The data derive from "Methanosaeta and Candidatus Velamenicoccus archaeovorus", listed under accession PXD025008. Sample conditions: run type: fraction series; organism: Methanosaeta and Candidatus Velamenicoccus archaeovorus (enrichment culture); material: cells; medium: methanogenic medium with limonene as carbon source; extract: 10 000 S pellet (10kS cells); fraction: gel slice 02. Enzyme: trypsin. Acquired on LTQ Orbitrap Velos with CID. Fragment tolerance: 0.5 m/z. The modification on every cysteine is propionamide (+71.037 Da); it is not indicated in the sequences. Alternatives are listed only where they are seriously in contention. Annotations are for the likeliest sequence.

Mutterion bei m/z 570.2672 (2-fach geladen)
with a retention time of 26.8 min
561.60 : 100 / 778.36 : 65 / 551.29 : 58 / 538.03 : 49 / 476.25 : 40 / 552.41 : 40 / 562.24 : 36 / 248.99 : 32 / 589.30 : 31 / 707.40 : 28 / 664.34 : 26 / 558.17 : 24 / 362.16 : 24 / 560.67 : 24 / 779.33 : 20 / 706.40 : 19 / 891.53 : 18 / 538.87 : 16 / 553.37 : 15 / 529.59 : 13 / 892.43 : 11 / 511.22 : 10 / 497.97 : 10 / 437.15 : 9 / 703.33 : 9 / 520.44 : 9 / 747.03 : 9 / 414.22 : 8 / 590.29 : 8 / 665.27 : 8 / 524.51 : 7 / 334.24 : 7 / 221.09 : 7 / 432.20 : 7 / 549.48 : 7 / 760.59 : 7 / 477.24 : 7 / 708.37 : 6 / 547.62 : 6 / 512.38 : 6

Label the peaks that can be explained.
- a2, 221.09
- b2, 248.99
- a3, 334.24
- b3, 362.16
- y3, 437.15
- b4, 476.25
- b4+i, 477.24
- y4, 551.29
- parent-H2O(2+), 561.60
- parent-NH3(2+), 562.24
- b5, 589.30
- b5+i, 590.29
- y5, 664.34
- y5+i, 665.27
- b6, 703.33
- y6, 778.36
- y6+i, 779.33
- y7, 891.53
- y7+i, 892.43

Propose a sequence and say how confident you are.
  [Gln->pyro-Glu]-QHINLNM[Oxidation]DR, 0.99